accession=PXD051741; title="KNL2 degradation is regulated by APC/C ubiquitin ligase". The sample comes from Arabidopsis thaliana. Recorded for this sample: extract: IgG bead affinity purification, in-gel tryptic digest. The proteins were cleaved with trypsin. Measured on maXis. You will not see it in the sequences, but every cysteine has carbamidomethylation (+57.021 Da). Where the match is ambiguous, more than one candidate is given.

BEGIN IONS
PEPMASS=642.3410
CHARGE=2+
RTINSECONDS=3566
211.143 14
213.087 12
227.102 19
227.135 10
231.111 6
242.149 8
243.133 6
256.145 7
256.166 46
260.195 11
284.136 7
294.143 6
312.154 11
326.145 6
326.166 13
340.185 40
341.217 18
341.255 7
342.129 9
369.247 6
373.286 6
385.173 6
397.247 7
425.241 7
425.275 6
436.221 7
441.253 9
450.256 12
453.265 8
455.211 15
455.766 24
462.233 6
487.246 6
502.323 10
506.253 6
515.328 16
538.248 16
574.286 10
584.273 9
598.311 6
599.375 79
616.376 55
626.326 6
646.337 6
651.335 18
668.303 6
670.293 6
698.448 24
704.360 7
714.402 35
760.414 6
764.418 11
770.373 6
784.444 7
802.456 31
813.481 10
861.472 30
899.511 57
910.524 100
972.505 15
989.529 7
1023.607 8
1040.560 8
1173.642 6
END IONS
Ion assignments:
515.33: y4
616.38: y5
802.46: y6
899.51: y7
450.26: y7^2
385.17: b4
668.30: b6
784.44: y6-18
441.25: y7-18^2
Top hit: [Gln->pyro-Glu]-QVSSPWTQIVR (confidence 90%)
Modifications: cyclisation to pyroglutamate on the N-terminus | Calculated mass: 1282.6670 Da | Intensity explained: 20% | Bonds covered: 4 of 10 | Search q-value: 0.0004